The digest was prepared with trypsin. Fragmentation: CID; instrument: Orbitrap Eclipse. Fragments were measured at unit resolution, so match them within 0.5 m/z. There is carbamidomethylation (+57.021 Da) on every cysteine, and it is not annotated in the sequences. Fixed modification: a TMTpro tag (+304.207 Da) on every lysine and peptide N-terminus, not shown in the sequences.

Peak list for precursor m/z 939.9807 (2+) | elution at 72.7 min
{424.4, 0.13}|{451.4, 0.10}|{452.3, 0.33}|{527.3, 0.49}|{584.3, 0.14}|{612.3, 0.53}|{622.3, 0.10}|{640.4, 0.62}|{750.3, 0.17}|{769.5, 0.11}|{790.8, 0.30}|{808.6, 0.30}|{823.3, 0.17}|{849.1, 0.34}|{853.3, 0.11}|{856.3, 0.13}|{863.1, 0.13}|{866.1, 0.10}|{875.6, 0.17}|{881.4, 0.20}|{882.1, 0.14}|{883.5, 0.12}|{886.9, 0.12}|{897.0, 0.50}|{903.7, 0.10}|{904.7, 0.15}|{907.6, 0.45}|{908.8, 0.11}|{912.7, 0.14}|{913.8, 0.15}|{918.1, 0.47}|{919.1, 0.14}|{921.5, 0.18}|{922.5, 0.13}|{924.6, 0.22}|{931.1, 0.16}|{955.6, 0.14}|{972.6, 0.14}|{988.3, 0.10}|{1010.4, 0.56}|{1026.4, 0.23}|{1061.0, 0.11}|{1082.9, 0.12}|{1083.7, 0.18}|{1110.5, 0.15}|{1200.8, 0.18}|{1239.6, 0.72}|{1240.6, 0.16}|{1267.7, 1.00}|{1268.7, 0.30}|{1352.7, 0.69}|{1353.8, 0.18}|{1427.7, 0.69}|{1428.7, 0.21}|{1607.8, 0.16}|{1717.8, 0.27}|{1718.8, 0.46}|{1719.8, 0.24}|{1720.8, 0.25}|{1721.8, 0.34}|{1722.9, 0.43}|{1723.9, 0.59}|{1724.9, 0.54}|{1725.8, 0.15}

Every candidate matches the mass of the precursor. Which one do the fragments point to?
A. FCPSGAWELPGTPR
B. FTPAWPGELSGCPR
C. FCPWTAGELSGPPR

Choose A, FCPSGAWELPGTPR.

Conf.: 0.99
Fragment matches: 424.4 a1, 452.3 b1, 527.3 y5, 584.3 a2, 612.3 b2, 622.3 y6-H2O, 640.4 y6, 769.5 y7, 853.3 b5, 924.6 b6, 931.1 precursor-H2O++, 955.6 y8, 1026.4 y9, 1083.7 y10, 1110.5 b7, 1239.6 b8, 1240.6 b8 isotope, 1267.7 y12, 1268.7 y12 isotope, 1352.7 b9, 1353.8 b9 isotope, 1427.7 y13, 1428.7 y13 isotope, 1607.8 b12